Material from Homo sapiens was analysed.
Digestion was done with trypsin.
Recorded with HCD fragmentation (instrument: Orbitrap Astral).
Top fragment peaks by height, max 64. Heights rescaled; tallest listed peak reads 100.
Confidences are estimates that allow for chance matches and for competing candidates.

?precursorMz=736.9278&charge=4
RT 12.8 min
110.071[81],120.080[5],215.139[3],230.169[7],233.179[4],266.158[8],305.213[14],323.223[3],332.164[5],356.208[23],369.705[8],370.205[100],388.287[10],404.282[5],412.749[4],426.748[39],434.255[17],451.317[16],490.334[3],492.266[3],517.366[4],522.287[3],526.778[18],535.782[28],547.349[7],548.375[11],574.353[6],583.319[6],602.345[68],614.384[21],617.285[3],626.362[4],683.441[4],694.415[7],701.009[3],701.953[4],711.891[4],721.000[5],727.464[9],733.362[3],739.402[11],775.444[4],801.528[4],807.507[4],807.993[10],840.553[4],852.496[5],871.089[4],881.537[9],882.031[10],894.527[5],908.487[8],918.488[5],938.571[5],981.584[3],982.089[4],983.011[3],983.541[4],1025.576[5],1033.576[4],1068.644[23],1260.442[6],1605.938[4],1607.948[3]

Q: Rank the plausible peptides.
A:
1. (tmtpro)-EPAHLMSLFGGK(tmtpro)PMIIYK(tmtpro) - very high

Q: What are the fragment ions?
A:
ion	m/z
H immonium	110.071
F immonium	120.080
cleaved tag	305.213
internal LMS	332.164
b4++	370.205
b5++	426.748
b1	434.255
y1	451.317
b6++	492.266
b7-H2O++	526.778
b7++	535.782
internal GGK(tmtpro)	547.349
a3	574.353
b8-H2O++	583.319
b3	602.345
y2	614.384
b12+++	626.362
internal FGGK(tmtpro)	694.415
y3	727.464
b4	739.402
y9++	807.993
y4	840.553
b5	852.496
y10++	881.537
y10++ iso1	882.031
y12++	981.584
y12++ iso1	982.089
b6	983.541
y6	1068.644

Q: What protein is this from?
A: Gelsolin (GSN, P06396), residues 531 to 548.

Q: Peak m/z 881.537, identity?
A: Ion y10++ is the peak at m/z 881.537: the last 10 residues (FGGKPMIIYK), charge 2+.